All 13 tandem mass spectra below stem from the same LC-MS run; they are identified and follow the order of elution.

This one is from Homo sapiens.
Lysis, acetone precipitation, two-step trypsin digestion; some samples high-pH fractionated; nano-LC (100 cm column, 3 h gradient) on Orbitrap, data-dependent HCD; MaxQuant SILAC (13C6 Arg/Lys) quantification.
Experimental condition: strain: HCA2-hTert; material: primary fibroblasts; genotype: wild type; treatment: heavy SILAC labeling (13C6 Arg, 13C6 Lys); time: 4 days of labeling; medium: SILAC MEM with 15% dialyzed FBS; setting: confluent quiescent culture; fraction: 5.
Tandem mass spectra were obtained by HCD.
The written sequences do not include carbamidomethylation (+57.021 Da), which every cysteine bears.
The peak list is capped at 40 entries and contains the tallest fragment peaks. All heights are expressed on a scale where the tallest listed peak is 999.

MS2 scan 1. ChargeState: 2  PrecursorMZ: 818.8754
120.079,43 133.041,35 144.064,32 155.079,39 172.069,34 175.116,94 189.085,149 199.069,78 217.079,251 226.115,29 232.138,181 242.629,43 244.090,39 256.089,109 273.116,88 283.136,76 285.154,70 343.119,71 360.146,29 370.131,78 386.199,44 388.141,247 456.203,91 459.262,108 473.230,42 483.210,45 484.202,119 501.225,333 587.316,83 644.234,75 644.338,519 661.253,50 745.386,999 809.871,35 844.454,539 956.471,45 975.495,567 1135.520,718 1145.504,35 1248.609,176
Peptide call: DTGNLCMVTGGANLGR picked at isotope +1 (0.90)
Molecular formula: C64H110N22O24S2
Calculated monoisotopic mass: 1634.7505 Da
Protein: Small ribosomal subunit protein eS4, X isoform (RPS4X, P62701)
Organism: Homo sapiens
Order not fixed by the main ion series: D1-T2, G3-N4, G11-A12, N13-L14
Peak assignments: 133.041 (imm(C(cam))), 172.069 (int. GN), 175.116 (y1), 189.085 (a2), 199.069 (b2-18), 217.079 (b2), 232.138 (y2), 256.089 (b3-18), 273.116 (int. TGN), 285.154 (int. GNL), 360.146 (a4), 370.131 (b4-18), 386.199 (int. TGNL), 388.141 (b4), 459.262 (y4), 473.230 (a5), 483.210 (b5-18), 484.202 (b5-17), 501.225 (b5), 587.316 (y6), 644.338 (y7), 661.253 (b6), 745.386 (y8), 844.454 (y9), 975.495 (y10), 1135.520 (y11), 1248.609 (y12)

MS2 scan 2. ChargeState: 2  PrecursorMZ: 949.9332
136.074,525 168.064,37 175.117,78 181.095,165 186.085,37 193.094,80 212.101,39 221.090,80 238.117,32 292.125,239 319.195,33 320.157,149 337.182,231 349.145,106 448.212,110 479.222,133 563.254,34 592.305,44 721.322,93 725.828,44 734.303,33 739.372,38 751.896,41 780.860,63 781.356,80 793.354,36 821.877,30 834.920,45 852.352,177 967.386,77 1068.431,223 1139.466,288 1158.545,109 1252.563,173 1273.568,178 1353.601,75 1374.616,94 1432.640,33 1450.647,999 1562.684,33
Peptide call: VGYQPTLATDMGTMQER picked at isotope +1 (0.90)
Molecular formula: C79H128N22O28S2
Calculated monoisotopic mass: 1896.8710 Da
Protein: ATP synthase F(1) complex subunit beta, mitochondrial (ATP5F1B, P06576)
Organism: Homo sapiens
Order not fixed by the main ion series: V1-Y3, T6-L7, G12-T13, M14-E16
Peak assignments: 136.074 (imm(Y)), 175.117 (y1), 193.094 (int. GY-28), 221.090 (int. GY), 292.125 (int. YQ), 320.157 (b3), 349.145 (int. GYQ), 448.212 (b4), 563.254 (y4), 721.322 (y6), 725.828 (y13^2+), 852.352 (y7), 967.386 (y8), 1068.431 (y9), 1139.466 (y10), 1353.601 (y12), 1432.640 (y13-18), 1450.647 (y13)

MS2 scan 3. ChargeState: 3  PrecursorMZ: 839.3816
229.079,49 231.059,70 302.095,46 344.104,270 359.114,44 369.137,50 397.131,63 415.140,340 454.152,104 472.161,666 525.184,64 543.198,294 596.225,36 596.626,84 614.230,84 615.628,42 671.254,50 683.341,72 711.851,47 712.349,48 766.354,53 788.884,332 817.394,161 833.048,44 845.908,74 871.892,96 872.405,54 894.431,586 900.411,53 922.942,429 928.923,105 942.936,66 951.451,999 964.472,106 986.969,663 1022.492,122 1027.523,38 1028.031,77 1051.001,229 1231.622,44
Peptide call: [Acetyl]-ADDAGAAGGPGGPGGPGMGNRGGFRGGFG (0.90)
Molecular formula: C104H154N36O36S
Calculated monoisotopic mass: 2515.1047 Da
Precursor mass error: +7.2 ppm
Protein: Small ribosomal subunit protein uS5 (RPS2, P15880)
Organism: Homo sapiens
Order not fixed by the main ion series: A1-D2, G9-G29
Peak assignments: 229.079 (b2), 302.095 (int. DDA), 344.104 (b3), 359.114 (int. DDAG), 397.131 (b4-18), 415.140 (b4), 454.152 (b5-18), 472.161 (b5), 525.184 (b6-18), 543.198 (b6), 596.225 (b7-18), 614.230 (b7), 671.254 (b8)

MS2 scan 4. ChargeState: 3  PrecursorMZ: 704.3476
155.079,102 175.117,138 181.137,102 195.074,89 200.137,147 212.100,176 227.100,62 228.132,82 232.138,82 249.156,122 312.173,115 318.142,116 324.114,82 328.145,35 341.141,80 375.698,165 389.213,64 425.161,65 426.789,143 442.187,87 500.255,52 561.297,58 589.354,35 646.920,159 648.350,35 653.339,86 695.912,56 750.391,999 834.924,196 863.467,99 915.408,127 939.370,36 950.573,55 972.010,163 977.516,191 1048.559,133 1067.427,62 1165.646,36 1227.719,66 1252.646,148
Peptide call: NPETPGYVGFANLPNQVHR picked at isotope +1 (0.90)
Molecular formula: C94H140N28O28
Calculated monoisotopic mass: 2109.0392 Da
Protein: Septin-2 (SEPTIN2, Q15019)
Organism: Homo sapiens
Order not fixed by the main ion series: N1-P2, P5-V8, N15-V17
Peak assignments: 155.079 (int. PG), 175.117 (y1), 195.074 (b2-17), 200.137 (int. NL-28), 212.100 (b2), 227.100 (int. PE), 228.132 (int. NL), 312.173 (y2), 318.142 (int. PGY), 324.114 (b3-17), 328.145 (int. PET), 341.141 (b3), 375.698 (y6^2+), 425.161 (b4-17), 442.187 (b4), 653.339 (y5), 750.391 (y6), 834.924 (y15^2+), 863.467 (y7), 915.408 (b9), 977.516 (y8), 1048.559 (y9), 1252.646 (y11)

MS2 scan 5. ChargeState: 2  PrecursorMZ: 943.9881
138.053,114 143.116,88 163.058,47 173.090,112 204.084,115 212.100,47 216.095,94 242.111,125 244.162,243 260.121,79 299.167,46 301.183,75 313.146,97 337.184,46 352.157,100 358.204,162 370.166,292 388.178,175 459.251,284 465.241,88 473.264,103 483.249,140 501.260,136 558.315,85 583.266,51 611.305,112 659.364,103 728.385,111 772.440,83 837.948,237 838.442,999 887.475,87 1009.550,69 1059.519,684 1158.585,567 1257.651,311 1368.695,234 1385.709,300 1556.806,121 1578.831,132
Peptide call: TASAGIQVVGDDLTVTNPK picked at isotope +1 (0.90)
Molecular formula: C80H136N22O30
Calculated monoisotopic mass: 1884.9793 Da
Protein: Alpha-enolase (ENO1, P06733)
Organism: Homo sapiens
Order not fixed by the main ion series: T1-A2, A4-G5, G10-D11, P18-K19
Peak assignments: 173.090 (b2), 212.100 (int. NP), 216.095 (int. TN), 242.111 (b3-18), 244.162 (y2), 260.121 (b3), 299.167 (int. GIQ), 313.146 (b4-18), 358.204 (y3), 370.166 (b5-18), 388.178 (b5), 459.251 (y4), 473.264 (a6), 483.249 (b6-18), 501.260 (b6), 558.315 (y5), 611.305 (b7-18), 659.364 (y6), 728.385 (b8), 772.440 (y7), 887.475 (y8), 1059.519 (y10), 1158.585 (y11), 1257.651 (y12), 1368.695 (y13-17), 1385.709 (y13)

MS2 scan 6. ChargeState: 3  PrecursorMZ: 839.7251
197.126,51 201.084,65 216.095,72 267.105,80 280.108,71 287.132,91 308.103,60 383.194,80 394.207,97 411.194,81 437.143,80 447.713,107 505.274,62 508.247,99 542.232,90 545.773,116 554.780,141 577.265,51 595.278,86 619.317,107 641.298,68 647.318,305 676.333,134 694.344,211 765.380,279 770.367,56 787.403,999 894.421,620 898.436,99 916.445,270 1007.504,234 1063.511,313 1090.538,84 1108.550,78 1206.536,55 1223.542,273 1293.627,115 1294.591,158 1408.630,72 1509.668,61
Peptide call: HEQLSVAEITNACFEPANQMVK picked at isotope +1 (0.90)
Molecular formula: C107H170N30O36S2
Calculated monoisotopic mass: 2515.1835 Da
Order not fixed by the main ion series: H1-E2, Q3-L4, N11-A12, P16-A17, Q19-K22
Peak assignments: 201.084 (int. AE), 216.095 (int. TN), 267.105 (b2), 280.108 (int. CF-28), 287.132 (int. TNA), 308.103 (int. CF), 383.194 (b7^2+), 394.207 (y7^2+), 411.194 (int. PANQ), 437.143 (int. CFE), 447.713 (b8^2+), 505.274 (y4), 508.247 (b4), 542.232 (int. PANQM), 545.773 (b10-18^2+), 554.780 (b10^2+), 577.265 (b5-18), 595.278 (b5), 619.317 (y5), 641.298 (int. PANQMV), 647.318 (b12^2+), 676.333 (b6-18), 694.344 (b6), 765.380 (b7), 787.403 (y7), 894.421 (b8), 898.436 (y8-18), 916.445 (y8), 1007.504 (b9), 1063.511 (y9), 1090.538 (b10-18), 1108.550 (b10), 1223.542 (y10), 1293.627 (b12), 1408.630 (y12), 1509.668 (y13)

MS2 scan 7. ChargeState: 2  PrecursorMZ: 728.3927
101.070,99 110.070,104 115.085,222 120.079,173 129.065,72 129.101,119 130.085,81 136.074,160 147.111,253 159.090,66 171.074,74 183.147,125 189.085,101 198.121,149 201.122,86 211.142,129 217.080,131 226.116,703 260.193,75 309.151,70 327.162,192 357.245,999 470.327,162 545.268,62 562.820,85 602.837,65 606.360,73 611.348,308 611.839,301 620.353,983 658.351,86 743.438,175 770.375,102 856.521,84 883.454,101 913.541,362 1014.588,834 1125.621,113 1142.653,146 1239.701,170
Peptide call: TDPQTGLCLLPLK (0.99)
Molecular formula: C64H110N16O20S
Calculated monoisotopic mass: 1454.7803 Da
Precursor mass error: -6.5 ppm
Protein: Plectin (PLEC, Q15149)
Organism: Homo sapiens
Order not fixed by the main ion series: T1-D2, C8-L9
Peak assignments: 101.070 (imm(Q)), 129.101 (y1-18), 130.085 (y1-17), 147.111 (y1), 183.147 (int. LP-28), 189.085 (a2), 198.121 (int. PQ-28), 211.142 (int. LP), 217.080 (b2), 226.116 (int. PQ), 260.193 (y2), 309.151 (int. PQT-18), 327.162 (int. PQT), 357.245 (y3), 470.327 (y4), 562.820 (y10-18^2+), 611.348 (y11-18^2+), 611.839 (y11-17^2+), 620.353 (y11^2+), 743.438 (y6), 856.521 (y7), 913.541 (y8), 1014.588 (y9), 1125.621 (y10-17), 1142.653 (y10), 1239.701 (y11)

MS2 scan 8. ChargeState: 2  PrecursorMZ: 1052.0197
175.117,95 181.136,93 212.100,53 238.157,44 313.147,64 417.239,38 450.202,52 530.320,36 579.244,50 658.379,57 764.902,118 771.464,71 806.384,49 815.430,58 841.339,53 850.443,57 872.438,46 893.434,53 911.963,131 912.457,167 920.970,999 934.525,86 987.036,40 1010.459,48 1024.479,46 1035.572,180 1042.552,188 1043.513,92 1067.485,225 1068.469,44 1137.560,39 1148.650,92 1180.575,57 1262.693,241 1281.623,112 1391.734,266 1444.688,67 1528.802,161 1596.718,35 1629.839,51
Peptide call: FDPNTHENLTYLQLLER (0.99)
Molecular formula: C94H143N25O30
Calculated monoisotopic mass: 2102.0433 Da
Precursor mass error: -8.8 ppm
Order not fixed by the main ion series: F1-D2, L15-E16
Peak assignments: 175.117 (y1), 212.100 (int. PN), 313.147 (int. PNT), 417.239 (y3), 450.202 (int. PNTH), 530.320 (y4), 579.244 (int. PNTHE), 658.379 (y5), 764.902 (y12^2+), 771.464 (y6), 815.430 (y13^2+), 841.339 (b7), 872.438 (y14^2+), 911.963 (y15-18^2+), 912.457 (y15-17^2+), 920.970 (y15^2+), 934.525 (y7), 1035.572 (y8), 1043.513 (precursor-17^2+), 1068.469 (b9), 1148.650 (y9), 1262.693 (y10), 1391.734 (y11), 1528.802 (y12), 1629.839 (y13)

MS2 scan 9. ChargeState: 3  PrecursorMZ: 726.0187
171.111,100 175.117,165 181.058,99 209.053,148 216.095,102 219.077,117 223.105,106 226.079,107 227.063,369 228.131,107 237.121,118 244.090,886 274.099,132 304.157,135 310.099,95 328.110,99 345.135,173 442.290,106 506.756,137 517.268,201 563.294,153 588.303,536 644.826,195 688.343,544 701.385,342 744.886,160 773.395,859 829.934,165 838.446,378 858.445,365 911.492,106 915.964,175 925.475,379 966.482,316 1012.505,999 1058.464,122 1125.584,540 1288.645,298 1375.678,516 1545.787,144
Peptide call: DQTDGLGLSYLSSHIANVER picked at isotope +1 (0.90)
Molecular formula: C92H147N27O34
Calculated monoisotopic mass: 2174.0604 Da
Protein: Gelsolin (GSN, P06396)
Organism: Homo sapiens
Order not fixed by the main ion series: D1-Q2, N17-V18
Peak assignments: 171.111 (int. GL), 175.117 (y1), 216.095 (a2), 226.079 (b2-18), 227.063 (b2-17), 228.131 (int. GLG), 244.090 (b2), 274.099 (int. TDG), 304.157 (y2), 328.110 (b3-17), 345.135 (b3), 506.756 (y9^2+), 517.268 (y4), 563.294 (y10^2+), 588.303 (y5), 644.826 (y11^2+), 688.343 (y12^2+), 701.385 (y6), 744.886 (y13^2+), 773.395 (y14^2+), 829.934 (y15^2+), 838.446 (y7), 858.445 (y16^2+), 915.964 (y17^2+), 925.475 (y8), 966.482 (y18^2+), 1012.505 (y9), 1125.584 (y10), 1288.645 (y11), 1375.678 (y12), 1545.787 (y14)

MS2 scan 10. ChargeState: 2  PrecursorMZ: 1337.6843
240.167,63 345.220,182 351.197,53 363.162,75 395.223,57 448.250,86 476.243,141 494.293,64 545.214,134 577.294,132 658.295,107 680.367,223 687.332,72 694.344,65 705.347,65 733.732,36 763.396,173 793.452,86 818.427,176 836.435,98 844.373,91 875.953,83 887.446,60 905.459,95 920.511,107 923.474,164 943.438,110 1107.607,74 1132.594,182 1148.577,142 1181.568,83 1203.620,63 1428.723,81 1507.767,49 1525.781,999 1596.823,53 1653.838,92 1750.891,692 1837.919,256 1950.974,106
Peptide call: EPPGLTQLSPGAPPQAPDLLYADGLR picked at isotope +1 (0.90)
Molecular formula: C120H189N31O38
Calculated monoisotopic mass: 2672.3810 Da
Protein: Prolyl 3-hydroxylase 3 (P3H3, Q8IVL6)
Organism: Homo sapiens
Order not fixed by the main ion series: E1-L8, P14-Q15, P17-D18, Y21-D23, G24-R26
Peak assignments: 345.220 (y3), 363.162 (b4-18), 476.243 (b5-18), 577.294 (b6-18), 694.344 (y6), 705.347 (b7-18), 763.396 (y14^2+), 818.427 (b8-18), 836.435 (b8), 875.953 (y17^2+), 905.459 (b9-18), 920.511 (y8), 923.474 (b9), 1132.594 (y10), 1148.577 (b12), 1203.620 (y11), 1428.723 (y13), 1507.767 (y14-18), 1525.781 (y14), 1596.823 (y15), 1653.838 (y16), 1750.891 (y17), 1837.919 (y18)

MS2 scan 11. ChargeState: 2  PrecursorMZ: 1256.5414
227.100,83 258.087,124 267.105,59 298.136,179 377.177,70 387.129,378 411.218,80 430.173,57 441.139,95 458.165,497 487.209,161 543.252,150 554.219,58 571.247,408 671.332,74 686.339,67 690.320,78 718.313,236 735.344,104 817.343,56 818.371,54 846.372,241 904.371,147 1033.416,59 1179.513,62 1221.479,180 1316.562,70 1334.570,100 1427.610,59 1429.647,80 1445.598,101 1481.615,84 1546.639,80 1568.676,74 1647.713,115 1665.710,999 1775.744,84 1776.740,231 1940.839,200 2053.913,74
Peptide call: CPEALFQPSFLGMESCGIHETT picked at isotope +1 (0.90)
Molecular formula: C108H163N27O36S3
Calculated monoisotopic mass: 2510.0916 Da
Order not fixed by the main ion series: C1-P2, G12-M13, C16-I18, H19-T22
Peak assignments: 227.100 (int. PE), 258.087 (b2), 267.105 (int. HE), 298.136 (int. PEA), 387.129 (b3), 411.218 (int. PEAL), 430.173 (a4), 458.165 (b4), 487.209 (y4), 543.252 (a5), 571.247 (b5), 686.339 (int. PEALFQ), 690.320 (a6), 718.313 (b6), 817.343 (y7), 846.372 (b7), 904.371 (y8), 1033.416 (y9), 1221.479 (y11), 1316.562 (y12-18), 1334.570 (y12), 1481.615 (y13), 1568.676 (y14), 1647.713 (y15-18), 1665.710 (y15), 1775.744 (y16-18), 1776.740 (y16-17), 1940.839 (y17), 2053.913 (y18)

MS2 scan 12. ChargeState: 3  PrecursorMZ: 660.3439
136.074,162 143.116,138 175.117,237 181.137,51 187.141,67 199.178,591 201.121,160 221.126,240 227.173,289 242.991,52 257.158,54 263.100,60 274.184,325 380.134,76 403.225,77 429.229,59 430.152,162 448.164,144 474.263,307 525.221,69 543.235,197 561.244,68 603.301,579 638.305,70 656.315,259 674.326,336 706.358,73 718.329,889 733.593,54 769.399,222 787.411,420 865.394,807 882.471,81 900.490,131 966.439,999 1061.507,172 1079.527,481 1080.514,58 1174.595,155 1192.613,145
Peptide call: ILSGTSDLLLTFDEAEVR (0.99)
Molecular formula: C87H143N21O31
Calculated monoisotopic mass: 1978.0259 Da
Precursor mass error: -8.1 ppm
Protein: Vinculin (VCL, P18206)
Organism: Homo sapiens
Order not fixed by the main ion series: S3-D7
Peak assignments: 175.117 (y1), 199.178 (a2), 201.121 (int. LS), 227.173 (b2), 257.158 (y2-17), 263.100 (int. FD), 274.184 (y2), 403.225 (y3), 429.229 (int. SDLL), 474.263 (y4), 603.301 (y5), 656.315 (b7-18), 674.326 (b7), 718.329 (y6), 769.399 (b8-18), 787.411 (b8), 865.394 (y7), 900.490 (b9), 966.439 (y8), 1061.507 (y9-18), 1079.527 (y9), 1174.595 (y10-18), 1192.613 (y10)

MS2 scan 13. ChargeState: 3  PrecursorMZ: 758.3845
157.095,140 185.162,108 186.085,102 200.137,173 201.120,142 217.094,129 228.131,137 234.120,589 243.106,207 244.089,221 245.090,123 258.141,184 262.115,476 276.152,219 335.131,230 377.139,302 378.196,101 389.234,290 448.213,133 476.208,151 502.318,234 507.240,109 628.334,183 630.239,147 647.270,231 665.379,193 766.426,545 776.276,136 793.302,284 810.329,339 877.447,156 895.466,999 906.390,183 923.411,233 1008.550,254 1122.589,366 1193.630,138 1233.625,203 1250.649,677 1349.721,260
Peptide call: NFDVNGYIVGANIETYLLEK picked at isotope +1 (0.90)
Molecular formula: C104H158N24O33
Calculated monoisotopic mass: 2271.1423 Da
Protein: Myosin-9 (MYH9, P35579)
Organism: Homo sapiens
Order not fixed by the main ion series: N1-F2, N5-G6, E19-K20
Peak assignments: 157.095 (int. VG), 186.085 (int. AN), 200.137 (int. NI-28), 228.131 (int. NI), 234.120 (a2), 243.106 (int. GAN), 245.090 (b2-17), 258.141 (y2-18), 262.115 (b2), 276.152 (y2), 335.131 (int. NGY), 377.139 (b3), 378.196 (int. TYL), 389.234 (y3), 448.213 (a4), 476.208 (b4), 502.318 (y4), 507.240 (int. IETY), 630.239 (b6-17), 647.270 (b6), 665.379 (y5), 766.426 (y6), 793.302 (b7-17), 810.329 (b7), 877.447 (y7-18), 895.466 (y7), 906.390 (b8-17), 923.411 (b8), 1008.550 (y8), 1122.589 (y9), 1193.630 (y10), 1233.625 (y11-17), 1250.649 (y11), 1349.721 (y12)